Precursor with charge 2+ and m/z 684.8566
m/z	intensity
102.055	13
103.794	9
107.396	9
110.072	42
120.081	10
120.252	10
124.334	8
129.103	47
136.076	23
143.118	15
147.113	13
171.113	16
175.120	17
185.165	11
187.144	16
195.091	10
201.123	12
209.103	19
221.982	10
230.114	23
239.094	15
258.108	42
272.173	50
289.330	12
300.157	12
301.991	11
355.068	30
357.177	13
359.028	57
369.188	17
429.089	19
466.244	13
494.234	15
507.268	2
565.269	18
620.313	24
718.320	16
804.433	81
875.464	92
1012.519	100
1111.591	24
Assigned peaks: 175.120 -> y1+ +R, 620.313 -> y5+, 804.433 -> y7+ +LA, 875.464 -> y8+ +A, 1012.519 -> y9+ +H, 1111.591 -> y10+ +V, 258.108 -> b2+ +AE[Carbamidomethyl], 357.177 -> b3+ +V, 494.234 -> b4+ +H, 565.269 -> b5+ +A, 369.188 -> y3-NH3+, 230.114 -> a2+, 209.103 -> internal HA, 110.072 -> immonium H, 120.081 -> immonium F
Candidates, best first:
* AE[Carbamidomethyl]VHALAFSPNR (prob. 40%)
* [Carbamidomethyl]-AEVHALAFSPNR (prob. 30%)
These differ only in where the modification sits.

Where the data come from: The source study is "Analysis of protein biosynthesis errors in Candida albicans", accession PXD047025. Species sampled: Candida albicans. Recorded for this sample: strain: T0; genotype: wild type; material: cells; medium: YPD; time: exponential phase (OD 1.0-1.5). For digestion, trypsin was used. Data were collected on Q Exactive.